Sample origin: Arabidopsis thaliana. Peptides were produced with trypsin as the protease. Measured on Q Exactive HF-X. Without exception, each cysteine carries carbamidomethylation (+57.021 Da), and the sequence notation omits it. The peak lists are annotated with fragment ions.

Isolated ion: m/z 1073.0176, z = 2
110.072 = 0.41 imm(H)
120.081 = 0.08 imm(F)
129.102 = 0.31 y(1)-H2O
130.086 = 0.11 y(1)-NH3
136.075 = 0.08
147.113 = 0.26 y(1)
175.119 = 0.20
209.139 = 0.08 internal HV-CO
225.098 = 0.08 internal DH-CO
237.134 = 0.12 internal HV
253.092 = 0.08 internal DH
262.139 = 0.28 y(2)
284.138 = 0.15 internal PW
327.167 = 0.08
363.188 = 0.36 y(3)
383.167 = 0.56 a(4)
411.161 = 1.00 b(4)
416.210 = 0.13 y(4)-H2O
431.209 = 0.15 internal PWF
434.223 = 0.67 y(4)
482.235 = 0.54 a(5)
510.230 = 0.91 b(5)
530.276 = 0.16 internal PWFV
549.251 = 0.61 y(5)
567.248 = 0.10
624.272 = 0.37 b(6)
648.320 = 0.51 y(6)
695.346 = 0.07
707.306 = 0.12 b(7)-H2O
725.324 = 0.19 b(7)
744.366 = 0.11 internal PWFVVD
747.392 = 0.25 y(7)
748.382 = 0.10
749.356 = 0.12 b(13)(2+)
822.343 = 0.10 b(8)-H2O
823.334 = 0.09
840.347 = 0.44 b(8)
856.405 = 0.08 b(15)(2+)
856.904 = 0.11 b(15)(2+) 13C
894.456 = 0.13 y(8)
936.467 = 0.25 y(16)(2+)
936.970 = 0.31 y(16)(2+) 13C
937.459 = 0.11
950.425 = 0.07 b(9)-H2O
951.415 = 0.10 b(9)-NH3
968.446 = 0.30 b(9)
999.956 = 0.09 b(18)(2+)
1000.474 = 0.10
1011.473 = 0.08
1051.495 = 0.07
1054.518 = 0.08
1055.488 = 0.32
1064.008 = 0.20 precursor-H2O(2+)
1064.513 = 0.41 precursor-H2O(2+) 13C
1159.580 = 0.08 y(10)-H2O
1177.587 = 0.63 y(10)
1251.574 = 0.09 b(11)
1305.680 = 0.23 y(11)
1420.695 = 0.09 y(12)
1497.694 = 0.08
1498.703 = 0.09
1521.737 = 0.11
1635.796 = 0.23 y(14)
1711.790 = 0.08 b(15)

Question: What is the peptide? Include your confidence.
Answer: ASDHVNTDKPWFVVDATDK (prob. 0.99)